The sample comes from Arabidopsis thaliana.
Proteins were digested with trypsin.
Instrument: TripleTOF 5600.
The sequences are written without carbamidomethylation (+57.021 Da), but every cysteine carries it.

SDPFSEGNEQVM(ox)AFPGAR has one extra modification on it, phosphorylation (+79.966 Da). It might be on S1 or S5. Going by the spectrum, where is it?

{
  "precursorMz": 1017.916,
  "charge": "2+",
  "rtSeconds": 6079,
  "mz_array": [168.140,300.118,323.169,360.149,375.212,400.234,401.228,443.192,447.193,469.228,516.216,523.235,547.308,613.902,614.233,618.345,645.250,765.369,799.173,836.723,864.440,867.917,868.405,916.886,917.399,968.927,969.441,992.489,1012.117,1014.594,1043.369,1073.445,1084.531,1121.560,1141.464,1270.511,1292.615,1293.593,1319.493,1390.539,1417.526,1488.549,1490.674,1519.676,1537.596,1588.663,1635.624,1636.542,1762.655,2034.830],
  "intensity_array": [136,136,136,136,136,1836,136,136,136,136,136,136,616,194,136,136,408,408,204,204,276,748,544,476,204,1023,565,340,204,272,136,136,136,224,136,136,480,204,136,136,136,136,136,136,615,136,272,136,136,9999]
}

The modification is located at S5, i.e. SDPFS(ph)EGNEQVM(ox)AFPGAR. There is a fit between b3 at 300.118, b4 at 447.193 and y16^2+ at 916.886 and S5, and none between b3 at 300.118, b4 at 447.193 and y16^2+ at 916.886 and S1.

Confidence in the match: very strong
Peaks accounted for: 400.234 -> y4, 547.308 -> y5, 618.345 -> y6, 765.369 -> y7, 864.440 -> y8, 992.489 -> y9, 1121.560 -> y10, 1292.615 -> y12, 1588.663 -> y14, 916.886 -> y16^2+, 300.118 -> b3, 447.193 -> b4, 1417.526 -> b12, 1488.549 -> b13, 1635.624 -> b14, 1490.674 -> y14-98, 867.917 -> y16-98^2+, 516.216 -> b5-98, 645.250 -> b6-98, 1073.445 -> b10-98, 1390.539 -> b13-98, 1537.596 -> b14-98, 968.927 -> precursor-98^2+